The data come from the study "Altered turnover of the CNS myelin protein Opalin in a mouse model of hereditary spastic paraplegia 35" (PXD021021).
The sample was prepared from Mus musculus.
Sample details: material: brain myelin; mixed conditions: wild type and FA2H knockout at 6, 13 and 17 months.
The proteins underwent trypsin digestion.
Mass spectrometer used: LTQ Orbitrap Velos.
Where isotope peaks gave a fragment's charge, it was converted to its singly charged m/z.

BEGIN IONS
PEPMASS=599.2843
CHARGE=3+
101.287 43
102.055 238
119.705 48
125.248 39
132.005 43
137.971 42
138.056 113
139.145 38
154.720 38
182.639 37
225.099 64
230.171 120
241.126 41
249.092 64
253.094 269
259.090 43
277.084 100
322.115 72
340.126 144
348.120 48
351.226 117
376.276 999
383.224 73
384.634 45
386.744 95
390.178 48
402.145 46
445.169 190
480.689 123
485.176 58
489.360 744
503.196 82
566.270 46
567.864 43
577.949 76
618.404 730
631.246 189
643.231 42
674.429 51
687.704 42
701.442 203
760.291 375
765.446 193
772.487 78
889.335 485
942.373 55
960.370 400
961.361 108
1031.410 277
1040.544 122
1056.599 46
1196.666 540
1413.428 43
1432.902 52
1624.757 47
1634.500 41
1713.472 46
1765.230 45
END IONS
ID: DHSYQEEAAM(+15.99)ELK(+229.16) [0.99]
Mass error: +0.8 ppm | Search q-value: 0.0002 | Source protein: Myelin-oligodendrocyte glycoprotein (Mog, Q61885) | Protein's organism: Mus musculus
Matched peaks: 102.055 -> E immonium, 225.099 -> a2, 230.171 -> intact tag, 249.092 -> int. M(+15.99)E-CO, 253.094 -> b2, 277.084 -> int. M(+15.99)E, 322.115 -> b3-H2O, 340.126 -> b3, 348.120 -> int. AM(+15.99)E, 351.226 -> y4-CH4SO^2, 376.276 -> y1, 383.224 -> y4^2, 445.169 -> b7^2, 480.689 -> b8^2, 485.176 -> b4-H2O, 489.360 -> y2, 503.196 -> b4, 577.949 -> prec-CH4SO^3, 618.404 -> y3, 631.246 -> b5, 701.442 -> y4-CH4SO, 760.291 -> b6, 765.446 -> y4, 889.335 -> b7, 960.370 -> b8, 1031.410 -> b9